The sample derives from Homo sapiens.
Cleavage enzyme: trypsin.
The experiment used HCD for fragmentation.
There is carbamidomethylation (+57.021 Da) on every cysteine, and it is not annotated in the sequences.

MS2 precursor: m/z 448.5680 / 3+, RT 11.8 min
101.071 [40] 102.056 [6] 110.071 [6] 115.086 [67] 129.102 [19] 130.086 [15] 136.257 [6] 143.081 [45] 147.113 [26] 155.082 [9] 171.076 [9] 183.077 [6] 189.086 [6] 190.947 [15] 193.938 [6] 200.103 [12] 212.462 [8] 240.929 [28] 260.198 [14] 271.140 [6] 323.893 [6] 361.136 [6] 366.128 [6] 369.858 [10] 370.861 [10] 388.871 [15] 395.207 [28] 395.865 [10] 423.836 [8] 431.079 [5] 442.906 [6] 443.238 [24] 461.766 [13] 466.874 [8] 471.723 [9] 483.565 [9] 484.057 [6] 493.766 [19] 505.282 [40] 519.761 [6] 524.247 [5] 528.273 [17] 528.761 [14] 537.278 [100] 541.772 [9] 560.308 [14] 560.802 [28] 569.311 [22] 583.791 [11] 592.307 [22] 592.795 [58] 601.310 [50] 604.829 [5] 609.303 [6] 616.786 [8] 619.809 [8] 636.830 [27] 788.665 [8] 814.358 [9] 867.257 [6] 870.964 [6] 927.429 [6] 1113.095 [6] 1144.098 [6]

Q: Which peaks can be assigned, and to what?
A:
147.113 → y1+
260.198 → y2+
443.238 → y7++
493.766 → y8++
537.278 → y9++
601.310 → y10++
636.830 → y11++
143.081 → b2+
271.140 → b3+
129.102 → y1-H2O+
130.086 → y1-NH3+
461.766 → y8-CH4SO++
505.282 → y9-CH4SO++
528.273 → y9-H2O++
528.761 → y9-NH3++
569.311 → y10-CH4SO++
592.307 → y10-H2O++
592.795 → y10-NH3++
604.829 → y11-CH4SO++
115.086 → a2+
171.076 → ST-H2O internal
189.086 → ST internal
200.103 → AQ internal
101.071 → Imm-Q
110.071 → Imm-H

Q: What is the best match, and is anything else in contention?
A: {"AAQSTAM(+15.99)NRHIK": "99%"}

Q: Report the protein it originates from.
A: Vesicle-fusing ATPase (NSF, P46459), residues 447 to 458.

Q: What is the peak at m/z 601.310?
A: The peak at m/z 601.310 is the ion y10++, which here means the last 10 residues (QSTAMNRHIK), charge 2+.

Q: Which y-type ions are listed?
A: y1, y2, y7, y8, y9, y10 and y11.

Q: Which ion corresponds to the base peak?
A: The peak at m/z 537.278 is the ion y9++, which here means the last 9 residues (STAMNRHIK), charge 2+.